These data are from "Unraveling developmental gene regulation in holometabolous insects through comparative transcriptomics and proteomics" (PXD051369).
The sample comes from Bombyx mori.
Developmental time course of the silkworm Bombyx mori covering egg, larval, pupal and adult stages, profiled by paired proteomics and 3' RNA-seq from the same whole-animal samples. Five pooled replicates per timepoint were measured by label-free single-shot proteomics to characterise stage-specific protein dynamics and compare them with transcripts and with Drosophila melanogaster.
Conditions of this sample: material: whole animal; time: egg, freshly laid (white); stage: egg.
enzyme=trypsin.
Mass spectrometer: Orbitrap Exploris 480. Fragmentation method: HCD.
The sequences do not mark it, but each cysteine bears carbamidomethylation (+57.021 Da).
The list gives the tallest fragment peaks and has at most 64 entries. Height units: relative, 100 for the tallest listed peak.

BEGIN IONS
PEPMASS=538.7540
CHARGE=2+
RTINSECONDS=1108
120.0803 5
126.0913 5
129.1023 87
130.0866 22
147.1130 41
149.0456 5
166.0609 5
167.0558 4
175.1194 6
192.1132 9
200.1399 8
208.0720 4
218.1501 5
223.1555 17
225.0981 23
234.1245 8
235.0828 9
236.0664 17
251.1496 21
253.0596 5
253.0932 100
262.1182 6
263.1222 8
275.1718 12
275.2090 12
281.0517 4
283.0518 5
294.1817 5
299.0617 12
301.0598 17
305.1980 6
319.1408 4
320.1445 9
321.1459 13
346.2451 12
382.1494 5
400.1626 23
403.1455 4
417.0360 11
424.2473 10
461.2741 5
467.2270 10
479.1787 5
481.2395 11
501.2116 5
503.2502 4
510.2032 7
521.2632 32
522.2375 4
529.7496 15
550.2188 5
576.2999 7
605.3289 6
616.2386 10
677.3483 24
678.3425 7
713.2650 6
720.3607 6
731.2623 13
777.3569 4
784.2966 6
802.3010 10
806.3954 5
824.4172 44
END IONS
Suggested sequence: DHFTDDAKK, probability 99%
Modified residues: none; Backbone bonds with an ion: 8 of 8; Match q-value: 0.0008; From protein: Egg-specific protein (693022, Q17219); Residues: 162-170; Protein's organism: Bombyx mori; Precursor neutral mass: 1075.493 Da; Cleavage: one end was not made by the enzyme
Labelled peaks: 120.0803 -> Imm-F; 129.1023 -> y1-H2O; 130.0866 -> y1-NH3; 147.1130 -> y1; 200.1399 -> internal AK; 225.0981 -> a2; 235.0828 -> b2-H2O; 253.0932 -> b2; 275.2090 -> y2; 346.2451 -> y3; 382.1494 -> b3-H2O; 400.1626 -> b3; 403.1455 -> internal TDDA; 461.2741 -> y4; 479.1787 -> internal FTDD; 481.2395 -> y8++; 501.2116 -> b4; 529.7496 -> precursor-H2O++; 576.2999 -> y5; 616.2386 -> b5; 677.3483 -> y6; 731.2623 -> b6; 784.2966 -> b7-H2O; 802.3010 -> b7; 824.4172 -> y7